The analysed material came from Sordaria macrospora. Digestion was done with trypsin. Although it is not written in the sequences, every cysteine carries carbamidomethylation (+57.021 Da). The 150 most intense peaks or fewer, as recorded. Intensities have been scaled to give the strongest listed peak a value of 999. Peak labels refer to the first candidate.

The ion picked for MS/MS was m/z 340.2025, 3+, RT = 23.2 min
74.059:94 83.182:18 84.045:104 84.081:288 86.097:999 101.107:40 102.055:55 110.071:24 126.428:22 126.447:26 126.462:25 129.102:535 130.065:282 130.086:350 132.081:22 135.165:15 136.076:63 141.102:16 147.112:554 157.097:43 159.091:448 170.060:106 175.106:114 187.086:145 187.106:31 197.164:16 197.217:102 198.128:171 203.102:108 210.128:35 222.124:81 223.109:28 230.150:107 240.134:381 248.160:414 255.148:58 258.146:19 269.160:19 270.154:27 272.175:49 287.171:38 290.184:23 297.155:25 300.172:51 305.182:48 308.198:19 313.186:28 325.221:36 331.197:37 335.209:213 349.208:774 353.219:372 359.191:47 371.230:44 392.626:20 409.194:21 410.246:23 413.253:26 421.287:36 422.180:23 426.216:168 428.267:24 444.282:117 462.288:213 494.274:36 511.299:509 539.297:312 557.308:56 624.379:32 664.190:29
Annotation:
* 147.112 = y1+ +K
* 74.059 = y1++
* 248.160 = y2+ +T
* 349.208 = y3+ +T
* 175.106 = y3++
* 462.288 = y4+ +L
* 258.146 = b2+ +EK
* 371.230 = b3+ +I
* 557.308 = b4+ +W
* 129.102 = y1-H2O+
* 130.086 = y1-NH3+
* 331.197 = y3-H2O+
* 444.282 = y4-H2O+
* 240.134 = b2-H2O+
* 353.219 = b3-H2O+
* 539.297 = b4-H2O+
* 270.154 = b4-H2O++
* 102.055 = a1+
* 230.150 = a2+
* 203.102 = TT internal
* 272.175 = IW-CO internal
* 300.172 = IW internal
* 413.253 = IWL internal
* 428.267 = KIW internal
* 84.045 = immonium E-H2O
* 84.081 = immonium K-NH3
* 86.097 = immonium L/I
* 101.107 = immonium K
* 159.091 = immonium W
Top candidate: EKIWLTTK (99%)
Modified residues: none; Molecular formula: C48H79N11O13; Theoretical neutral mass: 1017.5859 Da; Error: -0.2 ppm; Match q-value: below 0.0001; From protein: NADP-dependent oxidoreductase domain-containing protein (SMACR_01090, A0A8S8ZGU4); Protein's organism: Sordaria macrospora